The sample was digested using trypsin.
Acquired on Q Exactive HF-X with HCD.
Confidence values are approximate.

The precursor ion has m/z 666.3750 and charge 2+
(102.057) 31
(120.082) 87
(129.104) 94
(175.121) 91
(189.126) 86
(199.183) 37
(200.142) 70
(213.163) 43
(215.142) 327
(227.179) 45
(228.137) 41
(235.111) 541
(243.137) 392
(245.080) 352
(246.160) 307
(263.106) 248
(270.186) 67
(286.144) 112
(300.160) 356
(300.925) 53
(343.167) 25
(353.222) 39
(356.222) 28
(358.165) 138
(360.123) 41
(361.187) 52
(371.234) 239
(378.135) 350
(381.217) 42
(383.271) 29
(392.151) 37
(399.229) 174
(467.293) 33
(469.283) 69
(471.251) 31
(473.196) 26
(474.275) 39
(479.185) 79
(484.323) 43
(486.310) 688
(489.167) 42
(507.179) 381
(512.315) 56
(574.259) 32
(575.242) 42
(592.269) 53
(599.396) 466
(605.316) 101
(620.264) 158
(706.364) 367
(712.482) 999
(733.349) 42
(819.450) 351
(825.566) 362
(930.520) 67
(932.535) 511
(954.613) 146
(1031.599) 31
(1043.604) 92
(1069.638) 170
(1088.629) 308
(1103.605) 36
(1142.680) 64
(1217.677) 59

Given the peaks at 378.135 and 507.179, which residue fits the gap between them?
With a residue mass of 129.043, glutamate (E) matches the gap of 129.044.

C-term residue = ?
Arginine [R].

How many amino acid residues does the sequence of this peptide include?
The peptide is 11 residues long.

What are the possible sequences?
#1 DFDEIIIPLTR | 99%

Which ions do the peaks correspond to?
| m/z | ion |
|---|---|
| 102.057 | E immonium |
| 120.082 | F immonium |
| 175.121 | y1 |
| 199.183 | II-CO internal |
| 215.142 | LT internal |
| 227.179 | II internal |
| 235.111 | a2 |
| 245.080 | DE internal |
| 263.106 | b2 |
| 356.222 | EII internal |
| 358.165 | DEI internal |
| 360.123 | b3-H2O |
| 378.135 | b3 |
| 392.151 | FDE internal |
| 469.283 | y4-NH3 |
| 471.251 | DEII internal |
| 479.185 | a4 |
| 486.310 | y4 |
| 489.167 | b4-H2O |
| 507.179 | b4 |
| 592.269 | a5 |
| 599.396 | y5 |
| 620.264 | b5 |
| 712.482 | y6 |
| 733.349 | b6 |
| 825.566 | y7 |
| 954.613 | y8 |
| 1069.638 | y9 |
Probably mixed in: IEGVLLTMLDAR (2+), giving b2 243.137, y2 246.160, b3 300.160, y3 361.187, b4 399.229, y4 474.275, b5 512.315, y5 605.316, y6 706.364, y7 819.450, y8 932.535, y9 1031.599, y10 1088.629, y11 1217.677